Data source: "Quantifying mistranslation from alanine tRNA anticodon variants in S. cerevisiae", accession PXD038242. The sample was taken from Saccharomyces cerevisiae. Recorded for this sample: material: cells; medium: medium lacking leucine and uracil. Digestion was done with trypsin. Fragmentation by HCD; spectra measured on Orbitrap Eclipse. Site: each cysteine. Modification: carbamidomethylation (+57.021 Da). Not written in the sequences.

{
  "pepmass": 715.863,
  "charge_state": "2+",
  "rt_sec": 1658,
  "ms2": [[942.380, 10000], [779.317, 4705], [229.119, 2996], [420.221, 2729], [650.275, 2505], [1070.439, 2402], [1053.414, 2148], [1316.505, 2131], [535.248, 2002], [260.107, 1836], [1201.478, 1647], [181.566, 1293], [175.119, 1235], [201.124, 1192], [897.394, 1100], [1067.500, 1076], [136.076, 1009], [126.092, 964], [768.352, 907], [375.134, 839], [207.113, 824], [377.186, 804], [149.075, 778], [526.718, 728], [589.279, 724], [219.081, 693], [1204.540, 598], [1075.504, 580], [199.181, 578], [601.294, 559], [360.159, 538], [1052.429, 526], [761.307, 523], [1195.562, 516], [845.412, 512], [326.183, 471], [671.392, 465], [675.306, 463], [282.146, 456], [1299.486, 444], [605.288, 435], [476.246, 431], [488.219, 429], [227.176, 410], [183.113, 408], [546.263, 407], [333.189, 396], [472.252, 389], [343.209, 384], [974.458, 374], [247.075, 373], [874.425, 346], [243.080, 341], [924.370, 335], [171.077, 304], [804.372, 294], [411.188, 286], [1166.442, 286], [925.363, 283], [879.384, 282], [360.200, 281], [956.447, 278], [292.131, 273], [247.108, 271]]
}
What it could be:
1. LLETEK[Acetyl]EADANR (good)
Modified residues: acetylation on K6 | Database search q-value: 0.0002 | Precursor neutral mass: 1429.711 Da | Order not shown by the fragments: A8-D9, A10-N11
Matched peaks: {"y(1)+": 175.119, "immonium K(ac)-NH3": 126.092, "y(10)+": 1204.540, "y(9)+": 1075.504, "a(2)+": 199.181, "y(7)+": 845.412, "y(6)+": 675.306, "b(2)+": 227.176, "y(5)+": 546.263, "y(8)+": 974.458, "y(3)+": 360.200, "y(8)-H2O+": 956.447}